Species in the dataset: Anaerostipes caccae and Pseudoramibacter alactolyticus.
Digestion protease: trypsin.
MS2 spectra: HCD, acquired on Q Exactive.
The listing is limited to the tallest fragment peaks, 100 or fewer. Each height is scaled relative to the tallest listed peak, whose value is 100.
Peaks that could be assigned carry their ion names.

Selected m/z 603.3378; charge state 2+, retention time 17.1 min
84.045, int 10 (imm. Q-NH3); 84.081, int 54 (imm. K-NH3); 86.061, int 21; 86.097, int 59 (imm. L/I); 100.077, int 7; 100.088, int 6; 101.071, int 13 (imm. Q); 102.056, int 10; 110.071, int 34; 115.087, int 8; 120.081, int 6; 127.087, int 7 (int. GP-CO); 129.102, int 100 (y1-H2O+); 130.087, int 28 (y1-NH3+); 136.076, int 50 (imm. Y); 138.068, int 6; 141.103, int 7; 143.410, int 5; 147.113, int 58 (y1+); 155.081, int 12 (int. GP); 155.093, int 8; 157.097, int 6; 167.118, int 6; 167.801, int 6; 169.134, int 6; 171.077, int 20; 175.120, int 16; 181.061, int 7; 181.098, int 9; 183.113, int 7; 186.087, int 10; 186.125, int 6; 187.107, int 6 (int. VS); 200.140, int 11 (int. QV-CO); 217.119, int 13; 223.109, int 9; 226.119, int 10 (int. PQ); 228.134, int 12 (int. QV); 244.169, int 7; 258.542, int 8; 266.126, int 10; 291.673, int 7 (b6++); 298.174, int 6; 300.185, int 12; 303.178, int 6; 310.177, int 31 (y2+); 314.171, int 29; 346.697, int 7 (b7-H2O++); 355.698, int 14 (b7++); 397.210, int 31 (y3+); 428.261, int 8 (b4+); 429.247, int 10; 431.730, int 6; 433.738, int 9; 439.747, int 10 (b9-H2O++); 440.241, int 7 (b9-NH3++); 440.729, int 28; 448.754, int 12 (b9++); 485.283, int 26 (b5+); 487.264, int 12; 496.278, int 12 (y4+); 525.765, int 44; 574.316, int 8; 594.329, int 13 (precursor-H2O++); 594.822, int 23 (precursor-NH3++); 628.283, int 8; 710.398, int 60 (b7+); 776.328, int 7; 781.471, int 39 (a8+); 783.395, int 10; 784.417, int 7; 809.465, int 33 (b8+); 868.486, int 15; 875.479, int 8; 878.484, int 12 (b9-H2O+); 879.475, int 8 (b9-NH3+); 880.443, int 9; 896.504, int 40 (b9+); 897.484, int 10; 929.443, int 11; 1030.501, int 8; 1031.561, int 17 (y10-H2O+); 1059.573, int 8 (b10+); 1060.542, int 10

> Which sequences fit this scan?
#1 RLASGPQVSYK (99%)

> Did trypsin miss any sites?
After R1; 1 in total.